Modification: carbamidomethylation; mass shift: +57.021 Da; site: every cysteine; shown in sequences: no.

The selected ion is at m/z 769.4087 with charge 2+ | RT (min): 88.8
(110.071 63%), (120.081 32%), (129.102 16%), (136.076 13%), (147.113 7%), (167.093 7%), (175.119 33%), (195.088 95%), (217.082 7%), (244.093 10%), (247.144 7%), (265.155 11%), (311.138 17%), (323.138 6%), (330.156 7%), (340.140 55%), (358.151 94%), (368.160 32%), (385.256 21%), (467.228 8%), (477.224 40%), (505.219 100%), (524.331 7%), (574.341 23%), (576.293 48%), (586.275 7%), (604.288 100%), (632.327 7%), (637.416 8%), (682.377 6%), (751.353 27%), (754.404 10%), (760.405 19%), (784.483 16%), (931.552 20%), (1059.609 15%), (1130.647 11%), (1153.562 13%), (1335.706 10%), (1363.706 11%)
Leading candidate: SSSEAQFFLRPLR, 0.90
Modified residues: none; Elemental formula: C69H108N20O20; Theoretical neutral mass: 1536.8049 Da; Cleavages seen: 4 of 12; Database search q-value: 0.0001
Peak labels:
Imm-F	120.081
y1	175.119
b3-H2O	244.093
y3	385.256
y4-NH3	524.331
y9++	574.341
y5-NH3	637.416
y11++	682.377
precursor-H2O++	760.405
y6-NH3	784.483
y7-NH3	931.552
y8-NH3	1059.609
y9-NH3	1130.647
b10	1153.562
a12	1335.706
b12	1363.706

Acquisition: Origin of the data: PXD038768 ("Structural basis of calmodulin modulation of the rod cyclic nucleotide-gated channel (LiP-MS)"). The material is from Bos taurus. Experimental condition: material: rod outer segment membranes. Digestion protease: trypsin. Fragmentation: HCD; instrument: Orbitrap Exploris 480.